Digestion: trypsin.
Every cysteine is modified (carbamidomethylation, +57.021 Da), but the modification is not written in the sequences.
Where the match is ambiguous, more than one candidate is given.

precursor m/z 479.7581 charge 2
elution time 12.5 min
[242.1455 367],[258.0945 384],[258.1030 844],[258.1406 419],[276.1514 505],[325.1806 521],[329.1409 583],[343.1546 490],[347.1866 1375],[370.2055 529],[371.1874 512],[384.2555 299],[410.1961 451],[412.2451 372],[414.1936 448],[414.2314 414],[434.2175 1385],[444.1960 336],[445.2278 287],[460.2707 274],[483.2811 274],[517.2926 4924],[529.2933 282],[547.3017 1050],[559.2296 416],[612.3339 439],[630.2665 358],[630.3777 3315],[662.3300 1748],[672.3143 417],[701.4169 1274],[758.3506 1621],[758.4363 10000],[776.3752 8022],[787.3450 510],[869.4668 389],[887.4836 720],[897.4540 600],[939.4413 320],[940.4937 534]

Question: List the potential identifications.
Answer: AEGAIGIAEK
Confidence in the match: 0.99

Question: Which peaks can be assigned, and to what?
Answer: 276.1514 -> y2, 347.1866 -> y3, 460.2707 -> y4, 517.2926 -> y5, 630.3777 -> y6, 701.4169 -> y7, 758.4363 -> y8, 887.4836 -> y9, 258.1030 -> b3, 329.1409 -> b4, 612.3339 -> b7, 258.1406 -> y2-18, 869.4668 -> y9-18, 242.1455 -> internal GAI, 371.1874 -> internal EGAI